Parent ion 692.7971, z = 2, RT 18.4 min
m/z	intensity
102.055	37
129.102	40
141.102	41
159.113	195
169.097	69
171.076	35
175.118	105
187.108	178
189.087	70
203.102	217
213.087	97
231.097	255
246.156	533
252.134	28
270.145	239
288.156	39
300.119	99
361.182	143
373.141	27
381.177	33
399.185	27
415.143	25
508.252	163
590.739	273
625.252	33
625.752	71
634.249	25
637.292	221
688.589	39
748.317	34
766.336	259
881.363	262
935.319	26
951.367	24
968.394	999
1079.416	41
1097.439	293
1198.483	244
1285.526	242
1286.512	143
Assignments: 102.055 imm. E, 159.113 a2, 169.097 b2-H2O, 171.076 int(ST-H2O), 175.118 y1, 187.108 b2, 189.087 int(ST), 203.102 int(TE-CO), 213.087 int(TE-H2O), 231.097 int(TE), 246.156 y2, 270.145 b3-H2O, 288.156 b3, 361.182 y3, 399.185 b4-H2O, 508.252 y4, 590.739 y10-H2O²⁺, 637.292 y5, 766.336 y6, 881.363 y7, 951.367 y8-NH3, 968.394 y8, 1097.439 y9, 1198.483 y10, 1285.526 y11
Possible sequences:
1. VSTESDEEFDAR: 99%
Mods: none
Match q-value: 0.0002
Precursor neutral mass: 1383.580 Da

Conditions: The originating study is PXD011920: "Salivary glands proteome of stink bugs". Comparative proteomics of salivary glands from two phytophagous stink bugs, the invasive brown marmorated stink bug and the native southern green stink bug, to characterise salivary proteins potentially involved in plant-insect interactions. Salivary glands were dissected from mature females of each species and analysed by LC-MS/MS. Proteolysis: trypsin. Spectra from Q Exactive Plus.